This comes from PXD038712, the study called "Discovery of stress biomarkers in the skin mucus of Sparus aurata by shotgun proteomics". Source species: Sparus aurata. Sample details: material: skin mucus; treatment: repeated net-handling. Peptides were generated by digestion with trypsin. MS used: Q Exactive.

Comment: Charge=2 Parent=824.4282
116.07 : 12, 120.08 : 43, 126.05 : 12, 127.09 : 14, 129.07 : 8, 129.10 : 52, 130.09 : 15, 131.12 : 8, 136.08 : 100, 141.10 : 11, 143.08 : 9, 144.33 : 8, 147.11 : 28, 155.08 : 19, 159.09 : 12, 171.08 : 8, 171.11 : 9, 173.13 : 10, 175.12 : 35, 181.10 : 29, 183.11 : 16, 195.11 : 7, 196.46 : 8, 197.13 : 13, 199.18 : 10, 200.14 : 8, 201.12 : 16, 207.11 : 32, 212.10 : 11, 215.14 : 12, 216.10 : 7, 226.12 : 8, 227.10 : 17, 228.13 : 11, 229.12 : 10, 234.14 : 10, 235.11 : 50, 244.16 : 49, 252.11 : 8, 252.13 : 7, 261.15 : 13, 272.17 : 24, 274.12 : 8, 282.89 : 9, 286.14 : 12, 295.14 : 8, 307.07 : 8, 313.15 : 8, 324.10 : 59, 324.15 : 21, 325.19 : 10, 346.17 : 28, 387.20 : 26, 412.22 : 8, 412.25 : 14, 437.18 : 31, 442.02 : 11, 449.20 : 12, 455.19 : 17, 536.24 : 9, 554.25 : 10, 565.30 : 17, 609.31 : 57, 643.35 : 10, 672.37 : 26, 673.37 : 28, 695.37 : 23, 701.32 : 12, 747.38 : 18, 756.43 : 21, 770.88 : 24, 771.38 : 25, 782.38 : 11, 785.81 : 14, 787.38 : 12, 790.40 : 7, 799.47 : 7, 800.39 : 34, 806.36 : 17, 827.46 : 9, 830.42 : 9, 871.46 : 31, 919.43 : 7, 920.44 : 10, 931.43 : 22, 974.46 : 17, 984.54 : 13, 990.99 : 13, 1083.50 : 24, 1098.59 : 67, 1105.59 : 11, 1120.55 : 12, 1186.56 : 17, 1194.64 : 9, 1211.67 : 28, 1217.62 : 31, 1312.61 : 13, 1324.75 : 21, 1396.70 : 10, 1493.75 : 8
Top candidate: YC[+57.0215]LINIDIQKPDR
Match probability: 0.99
Modified residues: carbamidomethylation on C2 | Chemical formula: C72H118N20O22S | Theoretical neutral mass: 1646.8450 Da | Precursor mass error: -1.9 ppm | Intensity explained: 24% | Bond coverage: 9 of 12 | Protein: Prolyl endopeptidase (LOC115579481, A0A671VTG7) | Location: 361-373 | Species: Sparus aurata
Assignments: imm Y = 136.08; y1 = 175.12; b2 = 324.10; y3 = 387.20; b3 = 437.18; y5 = 643.35; y6 = 756.43; y7 = 871.46; y8 = 984.54; y9 = 1098.59; y10-NH3 = 1194.64; y10 = 1211.67; y11 = 1324.75